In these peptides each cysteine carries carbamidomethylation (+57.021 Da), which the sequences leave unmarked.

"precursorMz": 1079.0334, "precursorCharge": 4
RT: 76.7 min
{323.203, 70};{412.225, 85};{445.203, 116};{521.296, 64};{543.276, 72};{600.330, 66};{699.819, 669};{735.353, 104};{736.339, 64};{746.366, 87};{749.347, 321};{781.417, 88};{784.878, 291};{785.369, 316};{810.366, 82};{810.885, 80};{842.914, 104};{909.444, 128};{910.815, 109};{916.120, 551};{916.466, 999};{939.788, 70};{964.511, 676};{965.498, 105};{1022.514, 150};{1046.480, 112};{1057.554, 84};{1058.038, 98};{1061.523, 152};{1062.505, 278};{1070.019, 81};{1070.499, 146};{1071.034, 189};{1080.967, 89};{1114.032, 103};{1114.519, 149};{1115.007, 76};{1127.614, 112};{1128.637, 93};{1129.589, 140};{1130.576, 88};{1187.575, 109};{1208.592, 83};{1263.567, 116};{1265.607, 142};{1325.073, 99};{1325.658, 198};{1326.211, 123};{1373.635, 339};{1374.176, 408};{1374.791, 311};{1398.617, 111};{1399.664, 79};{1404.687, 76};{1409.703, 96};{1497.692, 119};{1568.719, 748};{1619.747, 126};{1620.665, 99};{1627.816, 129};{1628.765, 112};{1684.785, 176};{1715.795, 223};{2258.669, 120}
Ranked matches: {"LTADAHHYLCTDVAPPLIVHNIQNGCHGPICTEYAINK": 0.60}
Observed mass: 4312.104 Da
Peak labels:
y10 1208.59
y11 1265.61
y14 1619.75
y14 2+ 810.37
b7 746.37
b8 909.44
b9 1022.51
b12 1398.62
b12 2+ 699.82
b13 1497.69
b13 2+ 749.35
b14 1568.72
b14 2+ 784.88
y15-H2O 1715.80

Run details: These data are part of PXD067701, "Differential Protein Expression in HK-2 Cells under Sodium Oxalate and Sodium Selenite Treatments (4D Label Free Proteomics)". Sample origin: Homo sapiens. Enzymatic digestion was performed using trypsin. Instrument used: Q Exactive. Fragmentation used: HCD.